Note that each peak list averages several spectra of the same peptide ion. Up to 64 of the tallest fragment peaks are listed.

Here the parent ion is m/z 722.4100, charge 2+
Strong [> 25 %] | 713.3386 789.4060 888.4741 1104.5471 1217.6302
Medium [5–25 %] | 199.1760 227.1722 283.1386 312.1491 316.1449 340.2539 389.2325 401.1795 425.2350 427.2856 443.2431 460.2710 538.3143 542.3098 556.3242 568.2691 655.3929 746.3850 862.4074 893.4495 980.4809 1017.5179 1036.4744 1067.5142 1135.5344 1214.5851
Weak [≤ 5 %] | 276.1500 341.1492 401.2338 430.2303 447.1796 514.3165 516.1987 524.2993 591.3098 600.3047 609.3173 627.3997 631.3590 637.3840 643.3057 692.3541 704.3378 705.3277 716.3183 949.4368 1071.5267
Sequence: ILISEVPTMAIEK 0.99
Mods: none
Elemental formula: C65H114N14O20S
Calculated monoisotopic mass: 1442.8055 Da
Intensity explained: 64%
Cleavages seen: 10 of 12
Marked peaks: {"199.1760": "a(2)", "227.1722": "b(2)", "276.1500": "y(2)", "316.1449": "int SEV", "340.2539": "b(3)", "389.2325": "y(3)", "401.1795": "int PTMA", "427.2856": "b(4)", "443.2431": "y(4)-NH3", "460.2710": "y(4)", "538.3143": "b(5)-H2O", "556.3242": "b(5)", "591.3098": "y(5)", "600.3047": "y(11)-H2O 2+", "609.3173": "y(11) 2+", "627.3997": "a(6)", "637.3840": "b(6)-H2O", "643.3057": "int PTMAIE", "655.3929": "b(6)", "692.3541": "y(6)", "789.4060": "y(7)", "888.4741": "y(8)", "1017.5179": "y(9)", "1104.5471": "y(10)", "1217.6302": "y(11)"}

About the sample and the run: Taxon: Zea mays. MS/MS fragmentation: CID.